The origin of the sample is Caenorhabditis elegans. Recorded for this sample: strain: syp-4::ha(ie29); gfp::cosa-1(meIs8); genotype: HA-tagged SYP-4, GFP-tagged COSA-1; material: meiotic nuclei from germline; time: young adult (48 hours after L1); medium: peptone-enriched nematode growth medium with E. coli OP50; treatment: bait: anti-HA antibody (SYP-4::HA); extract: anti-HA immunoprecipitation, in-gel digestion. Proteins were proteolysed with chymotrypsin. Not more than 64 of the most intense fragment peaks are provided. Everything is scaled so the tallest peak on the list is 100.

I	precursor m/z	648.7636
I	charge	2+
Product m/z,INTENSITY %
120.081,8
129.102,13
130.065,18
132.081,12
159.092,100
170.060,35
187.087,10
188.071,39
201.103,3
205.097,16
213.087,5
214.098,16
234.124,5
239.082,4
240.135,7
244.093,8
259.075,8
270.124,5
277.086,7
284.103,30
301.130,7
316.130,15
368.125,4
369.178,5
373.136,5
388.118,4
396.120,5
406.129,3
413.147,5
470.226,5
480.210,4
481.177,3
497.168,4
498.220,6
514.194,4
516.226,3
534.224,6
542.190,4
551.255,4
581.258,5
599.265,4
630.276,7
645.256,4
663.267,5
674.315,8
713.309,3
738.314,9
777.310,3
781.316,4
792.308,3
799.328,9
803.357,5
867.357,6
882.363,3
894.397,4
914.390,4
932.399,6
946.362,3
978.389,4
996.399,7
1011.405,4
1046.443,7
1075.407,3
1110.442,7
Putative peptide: WNEEKEM[Oxidation]EW (0.99)
Chemical formula: C57H77N13O20S
Monoisotopic mass: 1295.5129 Da
Backbone bonds with an ion: 6 of 8
Protein's organism: Caenorhabditis elegans
Peak labels:
ion	m/z
immonium W	159.09
y1-H2O	187.09
y1	205.10
b2-NH3	284.10
b2	301.13
y2-H2O	316.13
internal-NEE	373.14
internal-EM[Oxidation]E-H2O	388.12
internal-EM[Oxidation]E	406.13
b3-NH3	413.15
y3	481.18
internal-EKEM[Oxidation]	534.22
b4-NH3	542.19
y5-CH4SO	674.32
y5	738.31
b6-NH3	799.33
y6-CH4SO	803.36
y6	867.36
y7-CH4SO	932.40
b7-NH3	946.36
y7-H2O	978.39
y7	996.40
y8-CH4SO	1046.44
b8-NH3	1075.41
y8	1110.44